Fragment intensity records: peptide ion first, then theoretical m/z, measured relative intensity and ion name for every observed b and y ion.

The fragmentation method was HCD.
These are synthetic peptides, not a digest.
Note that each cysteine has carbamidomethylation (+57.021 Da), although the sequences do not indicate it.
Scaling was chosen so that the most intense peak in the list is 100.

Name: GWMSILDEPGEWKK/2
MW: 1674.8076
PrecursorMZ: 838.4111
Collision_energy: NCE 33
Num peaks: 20
147.113 9 y1
244.108 100 b2
275.208 9 y2
375.149 15 b3
461.287 14 y3
462.181 13 b4
551.282 2 y9++
575.265 3 b5
590.330 2 y4
647.351 4 y5
651.340 3 y11++
688.349 2 b6
716.861 3 y12++
744.404 62 y6
873.446 23 y7
988.473 40 y8
1101.557 59 y9
1214.642 14 y10
1301.674 33 y11
1432.714 8 y12

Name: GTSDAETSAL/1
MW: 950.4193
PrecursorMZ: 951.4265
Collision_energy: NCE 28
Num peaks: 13
132.102 6 y1
159.076 90 b2
203.139 50 y2
246.108 14 b3
290.171 21 y3
361.135 75 b4
391.219 28 y4
432.173 100 b5
520.261 16 y5
561.215 89 b6
662.263 81 b7
749.295 38 b8
820.332 26 b9

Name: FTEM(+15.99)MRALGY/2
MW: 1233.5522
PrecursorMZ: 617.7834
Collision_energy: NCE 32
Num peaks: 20
182.081 56 y1
239.103 68 y2
249.123 39 b2
352.187 4 y3
378.166 8 b3
406.675 10 b6++
429.204 3 y7++
442.194 11 b7++
493.725 3 y8++
525.201 3 b4
544.249 3 y9++
579.325 29 y5
710.365 52 y6
812.343 9 b6
857.401 75 y7
883.380 28 b7
986.443 100 y8
996.464 29 b8
1053.486 17 b9
1087.491 48 y9

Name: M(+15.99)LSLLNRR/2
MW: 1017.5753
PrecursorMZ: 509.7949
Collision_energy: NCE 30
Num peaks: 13
175.119 100 y1
261.127 53 b2
331.220 7 y2
336.219 9 y5++
348.159 14 b3
379.735 36 y6++
436.277 25 y7++
445.263 14 y3
461.243 8 b4
558.347 18 y4
671.431 8 y5
758.463 46 y6
844.471 17 b7

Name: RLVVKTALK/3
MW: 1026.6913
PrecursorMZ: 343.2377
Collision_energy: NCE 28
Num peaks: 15
147.113 50 y1
216.644 6 y4++
260.197 34 y2
270.192 30 b2
280.692 7 y5++
331.234 28 y3
349.240 10 b6++
369.261 100 b3
384.758 15 b7++
432.282 62 y4
468.329 65 b4
560.377 31 y5
596.424 38 b5
659.445 4 y6
768.509 7 b7

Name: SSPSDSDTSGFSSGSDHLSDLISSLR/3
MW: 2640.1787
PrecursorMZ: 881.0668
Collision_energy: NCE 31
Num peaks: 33
175.071 31 b2
175.119 47 y1
272.124 11 b3
288.203 11 y2
359.156 13 b4
375.235 16 y3
462.267 55 y4
474.183 7 b5
570.822 30 y10++
575.351 28 y5
628.336 6 y11++
671.852 8 y12++
688.435 45 y6
700.362 19 y13++
743.878 36 y14++
787.394 54 y15++
803.462 31 y7
860.929 22 y16++
889.439 77 y17++
890.494 100 y8
932.955 81 y18++
983.479 74 y19++
1003.578 35 y9
1040.993 38 y20++
1084.509 47 y21++
1140.637 16 y10
1142.022 62 y22++
1185.538 67 y23++
1234.065 32 y24++
1255.664 9 y11
1399.718 15 y13
1486.750 10 y14
1573.782 11 y15

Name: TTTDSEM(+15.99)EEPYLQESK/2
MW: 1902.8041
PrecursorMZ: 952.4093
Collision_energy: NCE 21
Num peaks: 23
147.113 7 y1
203.103 10 b2
234.145 19 y2
363.187 31 y3
419.177 9 b4
491.246 44 y4
506.209 6 b5
604.330 24 y5
635.252 7 b6
851.362 30 y14++
864.446 100 y7
901.885 6 y15++
911.330 12 b8
993.489 29 y8
1040.372 34 b9
1122.531 20 y9
1269.567 26 y10
1300.489 9 b11
1398.609 7 y11
1413.573 7 b12
1485.641 13 y12
1541.631 9 b13
1600.668 8 y13

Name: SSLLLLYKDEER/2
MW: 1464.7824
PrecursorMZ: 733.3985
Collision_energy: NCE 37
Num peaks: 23
175.071 14 b2
175.119 32 y1
288.155 83 b3
304.162 37 y2
401.239 40 b4
420.198 7 y6++
433.204 46 y3
476.740 8 y7++
514.324 12 b5
533.282 10 y8++
548.231 24 y4
589.824 6 y9++
627.408 1 b6
646.366 2 y10++
676.326 38 y5
689.882 1 y11++
839.389 93 y6
952.473 100 y7
1033.593 1 b9
1065.557 77 y8
1162.635 1 b10
1178.642 27 y9
1291.726 4 y10

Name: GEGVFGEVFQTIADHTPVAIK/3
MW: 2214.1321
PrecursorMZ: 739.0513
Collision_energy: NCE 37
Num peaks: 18
147.113 29 y1
187.071 86 b2
244.093 100 b3
260.197 16 y2
331.234 19 y3
343.161 12 b4
490.230 5 b5
527.355 54 y5
628.403 15 y6
720.896 7 y13++
765.462 16 y7
863.462 5 y16++
880.489 12 y8
951.526 21 y9
1064.610 10 y10
1165.658 17 y11
1293.716 12 y12
1440.785 7 y13

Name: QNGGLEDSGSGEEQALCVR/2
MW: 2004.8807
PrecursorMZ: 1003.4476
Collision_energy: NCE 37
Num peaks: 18
175.119 74 y1
243.109 26 b2
274.187 31 y2
357.152 16 b4
434.218 76 y3
547.302 40 y4
618.339 57 y5
746.398 60 y6
875.440 54 y7
1004.483 21 y8
1061.504 63 y9
1148.536 40 y10
1205.558 67 y11
1292.590 100 y12
1407.617 69 y13
1536.659 37 y14
1706.765 4 y16
1763.786 7 y17

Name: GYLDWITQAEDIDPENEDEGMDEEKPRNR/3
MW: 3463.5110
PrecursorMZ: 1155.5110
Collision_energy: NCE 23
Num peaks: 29
175.119 3 y1
221.092 12 b2
334.176 5 b3
449.203 10 b4
464.752 7 y7++
616.296 5 y10++
635.282 17 b5
680.817 9 y11++
738.331 5 y12++
748.366 17 b6
802.852 3 y13++
849.414 4 b7
924.395 3 y15++
928.496 5 y7
972.921 100 y16++
977.473 4 b8
1030.435 9 y17++
1048.510 4 b9
1086.977 10 y18++
1144.490 14 y19++
1177.552 4 b10
1209.011 25 y20++
1244.530 27 y21++
1308.559 12 y22++
1359.083 60 y23++
1415.625 25 y24++
1508.665 7 y25++
1520.690 3 b13
1566.178 6 y26++

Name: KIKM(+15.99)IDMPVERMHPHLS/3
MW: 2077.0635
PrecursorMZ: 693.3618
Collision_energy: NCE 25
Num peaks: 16
106.050 13 y1
110.071 27 imm(H)
219.134 16 y2
242.186 25 b2
370.281 7 b3
453.246 54 y4
590.305 11 y5
601.809 10 y10++
667.329 56 y11++
745.428 33 b6
813.420 100 b13++
854.902 26 y14++
861.946 12 b14++
918.950 38 y15++
930.476 23 b15++
975.492 38 y16++